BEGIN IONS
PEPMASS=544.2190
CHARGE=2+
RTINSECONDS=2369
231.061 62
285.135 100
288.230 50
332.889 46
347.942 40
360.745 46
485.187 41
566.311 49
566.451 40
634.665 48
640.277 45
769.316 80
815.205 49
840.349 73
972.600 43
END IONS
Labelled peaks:
mz,ion
231.061,y2-NH3
285.135,b2
485.187,int. PEEE
640.277,b5
769.316,b6
840.349,b7
Putative peptide: FHPEEEAND (99%)
Modifications: none
Theoretical neutral mass: 1086.4254 Da
Error: -1.8 ppm
Intensity explained: 49%
Bond coverage: 4 of 8
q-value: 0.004
Source protein: Phosphoglycerate kinase (pgk, Q8KAE1)
Peptide ends: one end was not made by the enzyme

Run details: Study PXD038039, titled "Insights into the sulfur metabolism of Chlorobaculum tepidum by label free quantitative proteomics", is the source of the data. The biological material was derived from Chlorobaculum tepidum TLS. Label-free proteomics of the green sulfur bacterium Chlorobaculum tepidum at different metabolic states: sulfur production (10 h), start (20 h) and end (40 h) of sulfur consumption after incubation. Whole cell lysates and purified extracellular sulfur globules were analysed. Recorded for this sample: material: whole cell lysate; time: 40 hours post incubation. The enzyme used for digestion was trypsin. Acquired with HCD fragmentation.